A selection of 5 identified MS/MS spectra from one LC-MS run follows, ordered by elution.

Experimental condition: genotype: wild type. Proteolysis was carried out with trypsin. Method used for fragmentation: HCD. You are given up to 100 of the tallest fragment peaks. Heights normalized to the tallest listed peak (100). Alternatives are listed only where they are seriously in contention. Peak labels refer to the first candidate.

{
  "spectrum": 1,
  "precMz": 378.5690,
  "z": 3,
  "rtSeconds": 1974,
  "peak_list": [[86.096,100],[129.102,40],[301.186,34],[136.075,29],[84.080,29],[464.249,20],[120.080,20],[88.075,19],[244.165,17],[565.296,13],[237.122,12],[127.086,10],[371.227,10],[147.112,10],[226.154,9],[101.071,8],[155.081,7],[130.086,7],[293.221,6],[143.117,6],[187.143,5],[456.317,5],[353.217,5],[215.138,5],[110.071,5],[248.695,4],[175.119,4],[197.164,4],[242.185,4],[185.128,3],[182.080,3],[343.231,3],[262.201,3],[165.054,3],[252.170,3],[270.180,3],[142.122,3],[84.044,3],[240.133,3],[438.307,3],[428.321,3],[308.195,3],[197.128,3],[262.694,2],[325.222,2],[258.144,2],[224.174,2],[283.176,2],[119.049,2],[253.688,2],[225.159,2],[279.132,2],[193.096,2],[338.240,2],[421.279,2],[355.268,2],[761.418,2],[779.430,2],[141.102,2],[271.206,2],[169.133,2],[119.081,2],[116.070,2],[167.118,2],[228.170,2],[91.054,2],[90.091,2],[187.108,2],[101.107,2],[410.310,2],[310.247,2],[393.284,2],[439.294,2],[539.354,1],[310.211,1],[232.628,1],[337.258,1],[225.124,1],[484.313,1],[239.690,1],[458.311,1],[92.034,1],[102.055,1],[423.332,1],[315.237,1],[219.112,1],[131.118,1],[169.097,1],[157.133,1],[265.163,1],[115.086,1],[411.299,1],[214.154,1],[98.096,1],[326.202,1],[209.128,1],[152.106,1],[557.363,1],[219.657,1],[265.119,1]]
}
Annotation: 147.11: y1+; 244.17: y2+; 301.19: y3+; 464.25: y4+; 232.63: y4++; 565.30: y5+; 779.43: y7+; 242.19: b2+; 355.27: b3+; 456.32: b4+; 129.10: y1-H2O+; 130.09: y1-NH3+; 226.15: y2-H2O+; 283.18: y3-H2O+; 761.42: y7-H2O+; 224.17: b2-H2O+; 225.16: b2-NH3+; 337.26: b3-H2O+; 338.24: b3-NH3+; 169.13: b3-H2O++; 438.31: b4-H2O+; 439.29: b4-NH3+; 219.66: b4-H2O++; 428.32: a4+; 127.09: int. GP-CO; 155.08: int. GP; 187.14: int. LT-CO; 197.13: int. LT-H2O; 215.14: int. LT; 237.12: int. TY-CO; 265.12: int. TY; 325.22: int. KLT-H2O; 343.23: int. KLT; 84.08: immonium K-NH3; 86.10: immonium L/I; 101.11: immonium K; 136.08: immonium Y
ID: IKLTITYGPK [very high, 99%]
Calculated monoisotopic mass: 1132.6856 Da | Mass error: -0.4 ppm | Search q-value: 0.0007

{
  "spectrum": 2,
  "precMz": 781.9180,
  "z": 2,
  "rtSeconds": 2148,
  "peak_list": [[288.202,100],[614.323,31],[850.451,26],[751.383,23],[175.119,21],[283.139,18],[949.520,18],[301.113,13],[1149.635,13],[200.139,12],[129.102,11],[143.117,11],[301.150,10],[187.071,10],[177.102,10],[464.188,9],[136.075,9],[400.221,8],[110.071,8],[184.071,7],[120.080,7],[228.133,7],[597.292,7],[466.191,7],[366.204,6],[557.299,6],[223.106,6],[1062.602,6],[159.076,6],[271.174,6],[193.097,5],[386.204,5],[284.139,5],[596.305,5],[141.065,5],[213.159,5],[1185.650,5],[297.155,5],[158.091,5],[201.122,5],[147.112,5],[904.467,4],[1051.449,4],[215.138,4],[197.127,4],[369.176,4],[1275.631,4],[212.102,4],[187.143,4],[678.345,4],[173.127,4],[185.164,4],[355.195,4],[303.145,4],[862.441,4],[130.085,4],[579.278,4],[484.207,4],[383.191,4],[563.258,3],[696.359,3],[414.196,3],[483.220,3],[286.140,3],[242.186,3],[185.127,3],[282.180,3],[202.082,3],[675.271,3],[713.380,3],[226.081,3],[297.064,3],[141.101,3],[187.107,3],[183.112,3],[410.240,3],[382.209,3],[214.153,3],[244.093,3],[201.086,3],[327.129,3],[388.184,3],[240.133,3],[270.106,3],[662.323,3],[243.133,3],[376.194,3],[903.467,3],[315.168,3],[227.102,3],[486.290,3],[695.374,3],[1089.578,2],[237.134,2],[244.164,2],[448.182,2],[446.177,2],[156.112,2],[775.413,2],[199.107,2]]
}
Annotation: 175.12: y1+; 288.20: y2+; 557.30: y5+; 751.38: y7+; 376.19: y7++; 850.45: y8+; 1062.60: y10+; 1149.64: y11+; 187.07: b2+; 301.11: b3+; 414.20: b4+; 713.38: b7+; 1275.63: b13+; 158.09: y1-NH3+; 271.17: y2-NH3+; 386.20: y3-NH3+; 483.22: b5-H2O+; 484.21: b5-NH3+; 596.31: b6-H2O+; 597.29: b6-NH3+; 695.37: b7-H2O+; 696.36: b7-NH3+; 159.08: a2+; 173.13: int. LS-CO; 183.11: int. LS-H2O; 185.16: int. LV-CO; 200.14: int. NL-CO; 201.12: int. LS; 212.10: int. GPG; 213.16: int. LV; 226.08: int. EN-H2O; 228.13: int. NL; 237.13: int. VH; 244.09: int. EN; 270.11: int. PGD; 286.14: int. GDI; 297.16: int. NLS-H2O; 315.17: int. NLS; 327.13: int. GPGD; 383.19: int. PGDI; 110.07: immonium H
ID: GENLSLVVHGPGDIR [very high, 99%]
Calculated monoisotopic mass: 1561.8213 Da | Mass error: +0.1 ppm | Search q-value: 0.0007

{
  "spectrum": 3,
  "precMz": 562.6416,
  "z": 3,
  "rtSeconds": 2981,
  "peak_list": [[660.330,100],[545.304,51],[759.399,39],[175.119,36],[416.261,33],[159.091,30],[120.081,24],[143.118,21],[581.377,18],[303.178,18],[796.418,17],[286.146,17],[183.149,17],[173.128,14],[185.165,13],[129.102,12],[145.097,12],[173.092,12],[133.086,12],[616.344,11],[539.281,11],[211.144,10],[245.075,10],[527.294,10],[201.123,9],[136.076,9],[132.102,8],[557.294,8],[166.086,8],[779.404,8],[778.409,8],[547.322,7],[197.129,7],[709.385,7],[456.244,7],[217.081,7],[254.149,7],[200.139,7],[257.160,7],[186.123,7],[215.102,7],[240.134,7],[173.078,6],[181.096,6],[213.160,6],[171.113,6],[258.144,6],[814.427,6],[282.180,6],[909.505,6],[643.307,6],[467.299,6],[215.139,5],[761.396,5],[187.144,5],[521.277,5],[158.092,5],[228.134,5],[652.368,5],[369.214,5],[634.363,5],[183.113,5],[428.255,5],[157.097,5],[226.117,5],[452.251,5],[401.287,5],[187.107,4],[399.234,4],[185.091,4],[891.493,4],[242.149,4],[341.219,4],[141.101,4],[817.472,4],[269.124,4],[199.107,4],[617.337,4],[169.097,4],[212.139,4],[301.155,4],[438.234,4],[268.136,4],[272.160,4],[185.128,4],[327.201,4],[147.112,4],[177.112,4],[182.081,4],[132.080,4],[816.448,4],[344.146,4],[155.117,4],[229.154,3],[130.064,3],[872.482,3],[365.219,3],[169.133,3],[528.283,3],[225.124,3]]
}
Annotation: 175.12: y1+; 303.18: y2+; 416.26: y3+; 545.30: y4+; 660.33: y5+; 759.40: y6+; 872.48: y7+; 185.09: b2+; 456.24: b5+; 557.29: b6+; 814.43: b9+; 158.09: y1-NH3+; 399.23: y3-NH3+; 527.29: y4-H2O+; 643.31: y5-NH3+; 438.23: b5-H2O+; 539.28: b6-H2O+; 652.37: b7-H2O+; 709.39: b8-H2O+; 796.42: b9-H2O+; 909.51: b10-H2O+; 157.10: a2+; 258.14: a3+; 143.12: int. GL-CO; 171.11: int. GL; 173.13: int. SL-CO; 181.10: int. PT-H2O; 183.11: int. SL-H2O; 185.17: int. LV-CO; 187.11: int. VD-CO; 187.14: int. LT-CO; 197.13: int. LT-H2O; 199.11: int. PT; 201.12: int. SL; 213.16: int. LV; 215.10: int. VD; 215.14: int. LT; 217.08: int. DE-CO; 242.15: int. IQ; 245.08: int. DE; 254.15: int. TGL-H2O; 272.16: int. TGL; 344.15: int. VDE; 369.21: int. PTGL
ID: SPTGLTLGSLVDEIQR [very high, 99%]
Calculated monoisotopic mass: 1684.8996 Da | Mass error: +2.0 ppm | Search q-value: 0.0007

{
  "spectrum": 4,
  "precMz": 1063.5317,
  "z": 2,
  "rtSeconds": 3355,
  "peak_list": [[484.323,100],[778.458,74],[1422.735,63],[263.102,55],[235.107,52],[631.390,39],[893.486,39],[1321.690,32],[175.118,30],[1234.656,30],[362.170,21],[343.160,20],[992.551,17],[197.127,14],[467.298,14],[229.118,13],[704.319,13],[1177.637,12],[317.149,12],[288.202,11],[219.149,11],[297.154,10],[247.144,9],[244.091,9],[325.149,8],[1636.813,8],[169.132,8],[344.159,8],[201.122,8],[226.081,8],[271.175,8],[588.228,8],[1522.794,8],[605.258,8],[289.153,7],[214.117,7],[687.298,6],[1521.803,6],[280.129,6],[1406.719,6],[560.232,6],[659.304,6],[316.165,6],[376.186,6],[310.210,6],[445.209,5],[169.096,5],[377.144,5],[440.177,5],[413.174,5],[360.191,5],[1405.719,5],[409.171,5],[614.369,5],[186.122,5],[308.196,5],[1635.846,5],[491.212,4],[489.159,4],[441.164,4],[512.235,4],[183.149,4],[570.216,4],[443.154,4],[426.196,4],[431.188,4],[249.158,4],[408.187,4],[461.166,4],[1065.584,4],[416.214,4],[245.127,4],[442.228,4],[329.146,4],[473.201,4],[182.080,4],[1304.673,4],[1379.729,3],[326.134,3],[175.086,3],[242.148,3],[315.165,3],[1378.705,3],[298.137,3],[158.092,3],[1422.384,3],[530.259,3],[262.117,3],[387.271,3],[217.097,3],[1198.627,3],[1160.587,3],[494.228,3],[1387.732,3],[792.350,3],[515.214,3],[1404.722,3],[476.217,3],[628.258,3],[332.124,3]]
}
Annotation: 175.12: y1+; 288.20: y2+; 387.27: y3+; 484.32: y4+; 631.39: y5+; 778.46: y6+; 893.49: y7+; 992.55: y8+; 1177.64: y10+; 1234.66: y11+; 1321.69: y12+; 1422.74: y13+; 1521.80: y14+; 1635.85: y15+; 263.10: b2+; 362.17: b3+; 491.21: b4+; 605.26: b5+; 704.32: b6+; 158.09: y1-NH3+; 271.18: y2-NH3+; 467.30: y4-NH3+; 614.37: y5-NH3+; 1404.72: y13-H2O+; 1405.72: y13-NH3+; 344.16: b3-H2O+; 473.20: b4-H2O+; 588.23: b5-NH3+; 687.30: b6-NH3+; 235.11: a2+; 169.13: int. PV-CO; 186.12: int. NV-CO; 197.13: int. PV; 201.12: int. VT; 214.12: int. NV; 219.15: int. FV-CO; 226.08: int. EN-H2O; 229.12: int. VE; 244.09: int. EN; 245.13: int. FP; 247.14: int. FV; 297.15: int. NVT-H2O; 310.21: int. PVL; 315.17: int. NVT; 325.15: int. VEN-H2O; 343.16: int. VEN; 376.19: int. FVE; 442.23: int. VENV; 1406.72: y13-NH3+ isotope; 1522.79: y14+ isotope
ID: DFVENVTSGNAVDFFPVLR [very high, 99%]
Calculated monoisotopic mass: 2125.0480 Da | Mass error: +0.4 ppm | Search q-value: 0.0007

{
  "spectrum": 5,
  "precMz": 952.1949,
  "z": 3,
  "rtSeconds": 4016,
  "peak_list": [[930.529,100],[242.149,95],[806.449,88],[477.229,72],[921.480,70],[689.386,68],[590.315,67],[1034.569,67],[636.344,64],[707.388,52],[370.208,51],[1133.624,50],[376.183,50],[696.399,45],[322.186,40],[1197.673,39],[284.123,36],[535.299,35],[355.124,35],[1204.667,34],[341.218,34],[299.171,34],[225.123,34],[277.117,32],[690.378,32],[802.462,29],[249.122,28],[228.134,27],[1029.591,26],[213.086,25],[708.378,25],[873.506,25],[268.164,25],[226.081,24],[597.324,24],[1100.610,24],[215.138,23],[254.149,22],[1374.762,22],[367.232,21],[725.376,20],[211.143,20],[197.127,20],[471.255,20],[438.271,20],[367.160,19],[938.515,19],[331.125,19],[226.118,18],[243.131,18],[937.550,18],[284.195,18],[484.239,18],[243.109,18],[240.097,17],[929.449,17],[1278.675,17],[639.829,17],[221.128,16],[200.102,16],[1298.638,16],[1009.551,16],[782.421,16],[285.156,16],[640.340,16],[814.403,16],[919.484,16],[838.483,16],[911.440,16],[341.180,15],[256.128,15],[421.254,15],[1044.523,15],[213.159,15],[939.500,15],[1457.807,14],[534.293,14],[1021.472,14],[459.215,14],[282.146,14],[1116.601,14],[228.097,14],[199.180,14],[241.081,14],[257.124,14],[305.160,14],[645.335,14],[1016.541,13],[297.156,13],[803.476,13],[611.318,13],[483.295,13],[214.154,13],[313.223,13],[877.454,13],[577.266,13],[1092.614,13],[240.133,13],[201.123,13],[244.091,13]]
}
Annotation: 322.19: y2+; 421.25: y3+; 535.30: y4+; 636.34: y5+; 707.39: y6+; 806.45: y7+; 921.48: y8+; 1034.57: y9+; 1133.62: y10+; 1204.67: y11+; 1374.76: y13+; 242.15: b2+; 725.38: b7+; 838.48: b8+; 937.55: b9+; 305.16: y2-NH3+; 689.39: y6-H2O+; 1016.54: y9-H2O+; 1116.60: y10-NH3+; 1457.81: y14-H2O+; 225.12: b2-NH3+; 1092.61: b11-NH3+; 214.15: a2+; 200.10: int. AAG; 284.12: int. PGE; 284.20: int. LAV; 341.22: int. GLAV; 484.24: int. PGETV; 597.32: int. PGETVL
ID: IQPGETVLVTAAAGATGLAVIDVATNVFR [very high, 99%]
Calculated monoisotopic mass: 2853.5600 Da | Mass error: +1.0 ppm | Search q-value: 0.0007